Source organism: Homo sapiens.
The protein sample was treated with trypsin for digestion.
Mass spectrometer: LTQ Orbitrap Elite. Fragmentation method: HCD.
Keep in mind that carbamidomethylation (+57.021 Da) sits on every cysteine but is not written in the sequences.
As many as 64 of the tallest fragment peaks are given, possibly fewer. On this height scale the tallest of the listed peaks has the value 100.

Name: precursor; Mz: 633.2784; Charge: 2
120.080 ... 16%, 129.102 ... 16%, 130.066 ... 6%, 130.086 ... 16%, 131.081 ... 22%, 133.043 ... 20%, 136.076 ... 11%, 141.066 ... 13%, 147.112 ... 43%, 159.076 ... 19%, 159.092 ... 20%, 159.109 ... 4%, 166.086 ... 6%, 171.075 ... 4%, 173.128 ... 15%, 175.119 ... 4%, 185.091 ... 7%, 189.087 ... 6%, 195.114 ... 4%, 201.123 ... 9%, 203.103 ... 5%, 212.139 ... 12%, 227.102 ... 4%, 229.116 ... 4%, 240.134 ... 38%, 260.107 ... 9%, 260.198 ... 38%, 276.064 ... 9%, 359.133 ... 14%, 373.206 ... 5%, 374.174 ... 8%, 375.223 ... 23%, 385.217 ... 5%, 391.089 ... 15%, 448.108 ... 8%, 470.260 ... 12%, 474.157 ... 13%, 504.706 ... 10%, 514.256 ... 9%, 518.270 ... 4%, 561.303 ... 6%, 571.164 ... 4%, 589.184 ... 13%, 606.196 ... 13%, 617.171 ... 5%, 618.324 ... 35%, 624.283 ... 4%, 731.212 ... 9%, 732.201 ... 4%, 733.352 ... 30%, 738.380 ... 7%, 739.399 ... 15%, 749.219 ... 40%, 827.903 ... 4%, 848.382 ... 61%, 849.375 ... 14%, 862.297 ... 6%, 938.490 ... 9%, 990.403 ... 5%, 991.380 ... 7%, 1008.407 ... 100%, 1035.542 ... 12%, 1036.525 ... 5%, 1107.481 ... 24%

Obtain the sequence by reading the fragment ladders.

The uncharged mass of the precursor at m/z 633.2784 (2+) is 1264.542 Da.

With water plus a proton (19.018) as the starting point, the y ladder from the C-terminus reads:
y1 147.112: +128.094 = K
y2 260.198: +113.086 = L/I
y3 375.223: +115.025 = D
y4 561.303: +186.080 = W
y5 618.324: +57.021 = G
y6 733.352: +115.028 = D
y7 848.382: +115.030 = D
y8 1008.407: +160.025 = C(+57.02)
y9 1107.481: +99.074 = V
Subtracting the last y ion from MH+: 158.07 = a gap (could be A + S, or G + T, in either order)

Result: [158.07]VCDDGWDLK, incomplete where a mass is shown. Mass does not tell L from I, so L stands for either.

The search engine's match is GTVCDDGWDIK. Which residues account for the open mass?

GT weighs 158.069, for the gap of 158.07.
Calculated mass 1264.539 Da; observed 1264.542 Da.

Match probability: 99%
Identified fragments:
mz,ion
1008.407,y8
848.382,y7
147.112,y1
260.198,y2
240.134,b3-18
618.324,y5
733.352,y6
1107.481,y9
375.223,y3
131.081,a2
133.043,imm(C(cam))
159.092,imm(W)
159.076,b2
129.102,y1-18
130.086,y1-17
391.089,internal-CDD
173.128,internal-TV-28
359.133,internal-DGW
141.066,b2-18
504.706,y8^2
201.123,internal-TV
260.107,internal-VC
276.064,internal-CD
991.380,y8-17
561.303,y4
990.403,y8-18
229.116,internal-DI